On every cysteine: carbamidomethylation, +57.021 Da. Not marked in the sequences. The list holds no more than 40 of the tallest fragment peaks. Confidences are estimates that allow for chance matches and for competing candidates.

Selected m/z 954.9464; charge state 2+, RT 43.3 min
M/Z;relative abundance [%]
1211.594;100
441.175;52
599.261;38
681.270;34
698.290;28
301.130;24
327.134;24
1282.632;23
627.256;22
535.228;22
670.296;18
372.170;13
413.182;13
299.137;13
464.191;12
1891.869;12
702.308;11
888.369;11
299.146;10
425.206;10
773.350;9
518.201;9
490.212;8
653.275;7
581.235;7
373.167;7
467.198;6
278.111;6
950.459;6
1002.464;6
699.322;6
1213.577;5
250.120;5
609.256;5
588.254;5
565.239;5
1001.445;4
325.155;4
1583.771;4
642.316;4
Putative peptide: YYNWAPILDANYYDK - almost certain
Precursor error: +2.7 ppm
Matched intensity: 80%
Backbone bonds with an ion: 9 of 14
Protein: TonB-dependent receptor (CCNA_01830, A0A0H3CAE7)
Location: 558-572
Observed mass: 1907.878 Da
Order not fixed by the main ion series: P6-I7, N11-Y12, Y13-K15
What each peak is:
mz,ion
1211.594,y10+
441.175,b3+
599.261,a4+
681.270,b5-NH3+
698.290,b5+
301.130,NW internal
327.134,b2+
1282.632,y11+
627.256,b4+
535.228,YNWA internal
670.296,a5+
413.182,a3+
299.137,a2+
464.191,YNW internal
702.308,y5+
888.369,y7+
425.206,y3+
773.350,y6+
278.111,YN internal
250.120,YN-CO internal
609.256,b4-H2O+
1001.445,y8+

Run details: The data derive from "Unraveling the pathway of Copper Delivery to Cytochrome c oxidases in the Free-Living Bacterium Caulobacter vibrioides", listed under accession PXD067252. Taxon: Caulobacter vibrioides NA1000. The sample: strain: NA1000; material: whole cells. Digestion enzyme: trypsin. Source instrument: timsTOF Pro.